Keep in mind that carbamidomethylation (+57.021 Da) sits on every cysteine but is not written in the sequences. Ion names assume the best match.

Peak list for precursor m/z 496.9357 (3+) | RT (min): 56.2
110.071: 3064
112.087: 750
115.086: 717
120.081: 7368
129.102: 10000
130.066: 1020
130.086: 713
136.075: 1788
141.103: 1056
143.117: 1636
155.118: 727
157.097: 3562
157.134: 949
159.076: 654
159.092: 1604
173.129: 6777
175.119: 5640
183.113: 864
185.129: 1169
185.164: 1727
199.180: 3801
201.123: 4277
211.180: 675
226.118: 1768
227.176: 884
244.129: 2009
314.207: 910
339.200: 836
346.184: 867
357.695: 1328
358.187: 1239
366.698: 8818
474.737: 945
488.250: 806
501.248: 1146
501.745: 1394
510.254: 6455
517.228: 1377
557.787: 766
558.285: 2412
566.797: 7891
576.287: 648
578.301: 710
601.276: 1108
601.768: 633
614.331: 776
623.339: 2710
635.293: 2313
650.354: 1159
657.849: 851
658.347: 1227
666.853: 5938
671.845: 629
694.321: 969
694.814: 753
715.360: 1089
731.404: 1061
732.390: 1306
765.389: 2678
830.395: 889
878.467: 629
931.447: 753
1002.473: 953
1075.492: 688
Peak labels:
y1 175.119
y5 732.390
y5(2+) 366.698
y7(2+) 474.737
y8(2+) 510.254
y9(2+) 566.797
y10(2+) 623.339
y11(2+) 666.853
b1 157.097
b2 244.129
b11(2+) 657.849
y4-NH3 578.301
y5-NH3 715.360
y5-H2O(2+) 357.695
y5-NH3(2+) 358.187
y6-NH3 830.395
y8-NH3 1002.473
y8-H2O(2+) 501.248
y8-NH3(2+) 501.745
y9-H2O(2+) 557.787
y9-NH3(2+) 558.285
y10-H2O(2+) 614.331
y11-NH3(2+) 658.347
b2-H2O 226.118
b3-H2O 339.200
a1 129.102
internal IA-CO 157.134
internal SI-CO 173.129
internal SI-H2O 183.113
internal IA 185.129
internal II-CO 199.180
internal SI 201.123
internal II 227.176
internal SII 314.207
Imm-H 110.071
Imm-R-NH3 112.087
Imm-Y 136.075
Peptide call: [Carbamyl]-LSIIATDHTYRR
Confidence in the match: strong, 90%
Next best: none
Formula: C64H105N21O20 | Calculated monoisotopic mass: 1487.7845 Da | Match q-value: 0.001 | Taxon: Homo sapiens | Residues the ladder does not order: T6-D7, H8-R11

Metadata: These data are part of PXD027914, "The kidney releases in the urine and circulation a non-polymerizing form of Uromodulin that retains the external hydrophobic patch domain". The sample was sourced from Homo sapiens. The sample: material: urine; method: Orbitrap Exploris 480, FAIMS 3 compensation voltages, 180 min gradient. Protein digestion was performed with trypsin. Ions fragmented via HCD.